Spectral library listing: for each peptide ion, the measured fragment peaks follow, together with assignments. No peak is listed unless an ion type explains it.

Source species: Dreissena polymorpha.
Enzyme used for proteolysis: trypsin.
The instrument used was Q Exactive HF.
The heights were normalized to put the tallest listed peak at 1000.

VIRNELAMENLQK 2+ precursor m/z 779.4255
129.1022   804 [y1-H2O]
130.0863   349 [y1-NH3]
147.1127   460 [y1]
185.1644   153 [a2]
242.1492   110 [internal-LQ]
257.1608   394 [y2-H2O]
258.1450   573 [y2-NH3]
275.1720   140 [y2]
375.1348   112 [internal-MEN]
388.2555   115 [y3]
485.2726   82 [y4-NH3]
502.2988   115 [y4]
612.3494   141 [b5]
725.4296   155 [b6]
770.9126   279 [prec-NH3 2+]
796.4725   652 [b7]
899.5089   118 [a8]
927.5076   345 [b8]
1028.5566   137 [a9]
1056.5477   559 [b9]
1170.5927   1000 [b10]
1255.6829   656 [a11]
1283.6830   418 [b11]
1411.7350   335 [b12]
How sure: confident, 99%

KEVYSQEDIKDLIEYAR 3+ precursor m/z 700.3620
175.1191   318 [y1]
201.1233   240 [internal-EV-CO]
216.0977   137 [internal-SQ]
229.1187   145 [internal-EV]
240.1339   266 [b2-H2O]
258.1442   172 [b2]
339.2032   86 [b3-H2O]
340.1894   95 [b3-NH3]
357.2148   209 [b3]
392.1911   112 [y3-NH3]
409.2191   297 [y3]
460.1646   78 [internal-SQED]
504.2844   171 [y8 2+]
520.2791   91 [b4]
538.2627   336 [y4]
651.3450   426 [y5]
668.3289   84 [b11 2+]
735.3569   82 [b6]
764.4329   427 [y6]
790.4005   205 [y13 2+]
871.9341   151 [y14 2+]
879.4581   1000 [y7]
921.4681   95 [y15 2+]
921.9654   129 [y15 2+ isotope]
977.4698   90 [y16-NH3 2+]
979.4299   275 [b8]
1007.5533   446 [y8]
1092.5227   98 [b9]
1120.6427   175 [y9]
1235.6665   182 [y10]
1364.6960   179 [y11]
How sure: confident, 99%